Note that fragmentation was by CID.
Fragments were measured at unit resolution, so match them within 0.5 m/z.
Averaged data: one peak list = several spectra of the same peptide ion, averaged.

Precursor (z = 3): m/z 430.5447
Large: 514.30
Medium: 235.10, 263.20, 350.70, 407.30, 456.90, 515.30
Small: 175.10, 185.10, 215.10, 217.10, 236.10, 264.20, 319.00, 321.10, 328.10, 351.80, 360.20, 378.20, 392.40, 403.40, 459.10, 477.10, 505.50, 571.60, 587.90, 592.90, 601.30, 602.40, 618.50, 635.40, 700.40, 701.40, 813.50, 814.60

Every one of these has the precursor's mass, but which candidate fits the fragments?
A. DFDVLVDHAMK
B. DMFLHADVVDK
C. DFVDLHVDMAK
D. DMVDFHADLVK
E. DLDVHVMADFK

Option A: DFDVLVDHAMK. Matches (b and y ions) = 12 for A, 3 for B, 9 for C, 1 for D and 1 for E.

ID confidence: secure, 99%
Fragment matches: y9^2+ at 514.30; y8^2+ at 456.90; a2 at 235.10; y7^2+ at 407.30; b2 at 263.20; y6^2+ at 350.70; y5 at 601.30; b3 at 378.20; y6 at 700.40; y9-H2O^2+ at 505.50; y7 at 813.50; b3-H2O at 360.20; y10^2+ at 587.90; y6 M+1 at 701.40; y5 M+1 at 602.40; y7 M+1 at 814.60